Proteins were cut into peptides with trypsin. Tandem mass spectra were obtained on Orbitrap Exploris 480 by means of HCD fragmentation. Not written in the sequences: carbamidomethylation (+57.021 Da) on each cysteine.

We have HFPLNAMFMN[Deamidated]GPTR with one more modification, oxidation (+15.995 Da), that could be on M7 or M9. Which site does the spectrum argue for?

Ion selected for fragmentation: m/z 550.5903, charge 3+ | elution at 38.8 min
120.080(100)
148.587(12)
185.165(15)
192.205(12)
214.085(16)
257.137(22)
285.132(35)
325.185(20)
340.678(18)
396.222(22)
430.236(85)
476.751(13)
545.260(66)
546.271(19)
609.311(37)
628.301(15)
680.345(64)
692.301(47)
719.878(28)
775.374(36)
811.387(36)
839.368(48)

It is on M9, making the peptide HFPLNAMFM[Oxidation]N[Deamidated]GPTR. For y6 at 692.301, b7 at 811.387 and y7 at 839.368, M9 gives a match and placement on M7 gives none.

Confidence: 99%
Explained peaks:
- 120.080: immonium F
- 257.137: a2
- 285.132: b2
- 325.185: int(PLN)
- 340.678: b6^2
- 396.222: int(PLNA)
- 430.236: y4
- 545.260: y5
- 609.311: b5
- 628.301: y6-64
- 680.345: b6
- 692.301: y6
- 775.374: y7-64
- 811.387: b7
- 839.368: y7